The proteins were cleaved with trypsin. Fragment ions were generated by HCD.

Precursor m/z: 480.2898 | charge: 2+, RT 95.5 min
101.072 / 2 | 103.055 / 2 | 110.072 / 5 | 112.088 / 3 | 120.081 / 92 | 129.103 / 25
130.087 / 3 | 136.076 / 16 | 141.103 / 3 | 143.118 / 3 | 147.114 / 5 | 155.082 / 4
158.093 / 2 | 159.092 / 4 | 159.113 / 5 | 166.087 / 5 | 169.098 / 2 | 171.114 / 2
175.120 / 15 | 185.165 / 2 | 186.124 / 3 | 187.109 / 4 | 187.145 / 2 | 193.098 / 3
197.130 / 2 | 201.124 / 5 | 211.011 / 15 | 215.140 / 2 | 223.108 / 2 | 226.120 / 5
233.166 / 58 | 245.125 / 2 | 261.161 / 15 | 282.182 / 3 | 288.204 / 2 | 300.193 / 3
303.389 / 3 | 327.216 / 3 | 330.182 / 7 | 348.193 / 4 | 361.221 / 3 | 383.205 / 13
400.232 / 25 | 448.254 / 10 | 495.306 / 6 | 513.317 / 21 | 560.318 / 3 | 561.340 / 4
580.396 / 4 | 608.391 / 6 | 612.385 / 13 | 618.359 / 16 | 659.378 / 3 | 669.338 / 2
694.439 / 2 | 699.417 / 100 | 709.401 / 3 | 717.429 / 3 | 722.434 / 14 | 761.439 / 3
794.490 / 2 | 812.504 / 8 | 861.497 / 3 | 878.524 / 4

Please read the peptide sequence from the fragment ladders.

The precursor m/z of 480.2898 at charge 2+ translates to a neutral mass of 958.565 Da.

y-ion series, C-terminus onward, starting at 19.018 (water plus a proton):
y1 175.120: +156.102 = R
y3 400.232: +225.112 = tentatively P + Q, order unknown
y4 513.317: +113.085 = L/I
y5 612.385: +99.068 = V
y6 699.417: +87.032 = S
y7 812.504: +113.087 = L/I
From: last y ion; to: whole peptide (MH+); difference: 147.07 = F

Reading the b ions from the N-terminus, with a proton (1.007) as the start:
b2 261.161: +260.154 = tentatively F + L/I, order unknown
b3 348.193: +87.032 = S

Result: FLSVL[gap 225.112]R, incomplete where a mass is shown. Leu and Ile weigh the same, so both are written L.

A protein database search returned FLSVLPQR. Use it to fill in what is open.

- PQ: calculated 225.111, observed 225.112
Calculated mass 958.560 Da; observed 958.565 Da.

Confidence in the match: 99%
Fragment ions: Q immonium 101.072, R-NH3 immonium 112.088, F immonium 120.081, y1-NH3 158.093, SV-CO internal 159.113, SV-H2O internal 169.098, y1 175.120, SV internal 187.109, LS internal 201.124, PQ internal 226.120, a2 233.166, b2 261.161, LSV-H2O internal 282.182, LSV internal 300.193, b3-H2O 330.182, b3 348.193, y3-NH3 383.205, y3 400.232, y4-H2O 495.306, y4 513.317, y5 612.385, y6 699.417, y7-H2O 794.490, y7 812.504